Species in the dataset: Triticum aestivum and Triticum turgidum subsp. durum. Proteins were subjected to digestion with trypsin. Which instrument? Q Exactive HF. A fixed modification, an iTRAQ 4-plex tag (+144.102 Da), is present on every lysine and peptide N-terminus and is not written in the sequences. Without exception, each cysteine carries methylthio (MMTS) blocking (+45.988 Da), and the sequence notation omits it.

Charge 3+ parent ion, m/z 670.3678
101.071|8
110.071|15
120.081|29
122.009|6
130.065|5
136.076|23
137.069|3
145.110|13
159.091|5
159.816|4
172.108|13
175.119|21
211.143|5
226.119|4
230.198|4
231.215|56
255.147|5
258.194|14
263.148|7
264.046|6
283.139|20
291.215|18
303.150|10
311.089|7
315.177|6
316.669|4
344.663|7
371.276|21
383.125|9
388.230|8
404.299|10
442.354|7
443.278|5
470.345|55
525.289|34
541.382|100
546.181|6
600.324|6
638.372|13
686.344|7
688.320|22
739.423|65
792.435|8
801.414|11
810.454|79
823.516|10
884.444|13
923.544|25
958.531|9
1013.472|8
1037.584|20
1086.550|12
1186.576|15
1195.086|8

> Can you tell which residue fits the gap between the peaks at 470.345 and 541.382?
Peak-to-peak difference 71.037; matches alanine (A), residue mass 71.037.

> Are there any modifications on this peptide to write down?
No modification to report.

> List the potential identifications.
{"LLVAPGQCNLATIHNVR": "confident"}

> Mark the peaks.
{"immonium Q": 101.071, "immonium H": 110.071, "cleaved tag": 145.110, "y1": 175.119, "internal APG": 226.119, "a1": 230.198, "b1": 258.194, "y4^2+": 263.148, "internal CN": 264.046, "internal PGQ": 283.139, "b2": 371.276, "y3": 388.230, "a3": 442.354, "b3": 470.345, "y4": 525.289, "b4": 541.382, "internal PGQCN": 546.181, "y5": 638.372, "y6": 739.423, "y7": 810.454, "b7": 823.516, "y8": 923.544, "y9": 1037.584, "b9": 1086.550, "y10": 1186.576}

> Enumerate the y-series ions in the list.
y1, y3, y4, y5, y6, y7, y8, y9 and y10.

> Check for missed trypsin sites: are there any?
There are none.

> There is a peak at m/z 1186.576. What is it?
Identity of m/z 1186.576: y10 - the last 10 residues (CNLATIHNVR), charge 1+.